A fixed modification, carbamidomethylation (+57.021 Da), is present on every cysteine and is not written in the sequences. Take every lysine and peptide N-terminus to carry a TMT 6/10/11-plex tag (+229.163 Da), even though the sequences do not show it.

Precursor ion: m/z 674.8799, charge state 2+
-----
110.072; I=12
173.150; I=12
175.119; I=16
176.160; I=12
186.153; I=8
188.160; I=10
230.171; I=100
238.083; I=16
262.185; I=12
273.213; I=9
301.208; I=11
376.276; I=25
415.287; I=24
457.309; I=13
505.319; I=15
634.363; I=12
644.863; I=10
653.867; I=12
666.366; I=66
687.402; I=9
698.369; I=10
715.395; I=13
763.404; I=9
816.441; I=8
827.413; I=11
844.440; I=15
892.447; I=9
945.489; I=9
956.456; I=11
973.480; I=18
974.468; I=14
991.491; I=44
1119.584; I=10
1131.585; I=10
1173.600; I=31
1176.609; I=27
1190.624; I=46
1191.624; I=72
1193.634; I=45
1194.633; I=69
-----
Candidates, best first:
1. AREEEEK [85%]
2. none of these [15%]
Molecular formula: C51[13C]8H99N13[15N]2O20 | Theoretical neutral mass: 1347.7400 Da | Precursor mass error: +3.9 ppm | Share of listed intensity explained: 42% | Cleavages seen: 6 of 6
Explained peaks: 230.171 (intact tag); 273.213 (a1+); 301.208 (b1+); 376.276 (y1+); 457.309 (b2+); 505.319 (y2+); 634.363 (y3+); 666.366 (parent-NH3++); 687.402 (a4+); 698.369 (b4-NH3+); 715.395 (b4+); 763.404 (y4+); 816.441 (a5+); 827.413 (b5-NH3+); 844.440 (b5+); 892.447 (y5+); 945.489 (a6+); 956.456 (b6-NH3+); 973.480 (b6+)

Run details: The sample was sourced from Mus musculus. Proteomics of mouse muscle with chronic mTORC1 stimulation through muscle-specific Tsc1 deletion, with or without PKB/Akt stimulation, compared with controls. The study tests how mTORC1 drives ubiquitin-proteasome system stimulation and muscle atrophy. The sample: material: skeletal muscle. The protease used was trypsin. Measured on Q Exactive HF.